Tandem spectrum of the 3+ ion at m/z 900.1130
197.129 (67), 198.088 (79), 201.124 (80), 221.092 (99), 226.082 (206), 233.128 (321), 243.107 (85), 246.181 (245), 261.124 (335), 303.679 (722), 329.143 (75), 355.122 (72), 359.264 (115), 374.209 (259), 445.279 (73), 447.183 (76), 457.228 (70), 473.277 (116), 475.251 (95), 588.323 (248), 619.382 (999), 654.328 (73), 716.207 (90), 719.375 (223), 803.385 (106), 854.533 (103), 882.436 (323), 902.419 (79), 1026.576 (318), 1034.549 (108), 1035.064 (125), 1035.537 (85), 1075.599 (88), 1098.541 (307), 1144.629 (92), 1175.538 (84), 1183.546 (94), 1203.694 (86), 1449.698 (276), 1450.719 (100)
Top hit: QNEDGSPYSFEQLKDELVPYLVK (fairly confident)
Mods: none; Elemental formula: C122H184N28O41; Calculated monoisotopic mass: 2697.3174 Da; Bonds covered: 7 of 22; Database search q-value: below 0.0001; Protein: 1,4-alpha-glucan branching enzyme GlgB (glgB, Q8DT52); Organism: Streptococcus mutans; Residues the ladder does not order: Q1-N2, E3-S6, P7-L13, D15-V18, P19-Y20, V22-K23
Fragment ions: 226.082: b2-NH3; 243.107: b2; 246.181: y2; 355.122: b3-NH3; 359.264: y3; 374.209: int. PYL; 457.228: int. DELV; 473.277: int. LVPY; 619.382: y5; 1034.549: y17++; 1075.599: y9; 1203.694: y10

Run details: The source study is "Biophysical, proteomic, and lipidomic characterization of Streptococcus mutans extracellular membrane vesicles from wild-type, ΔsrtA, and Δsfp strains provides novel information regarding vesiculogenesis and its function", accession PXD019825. Sample origin: Streptococcus mutans serotype C. Cleavage enzyme: trypsin. MS instrument: Q Exactive HF.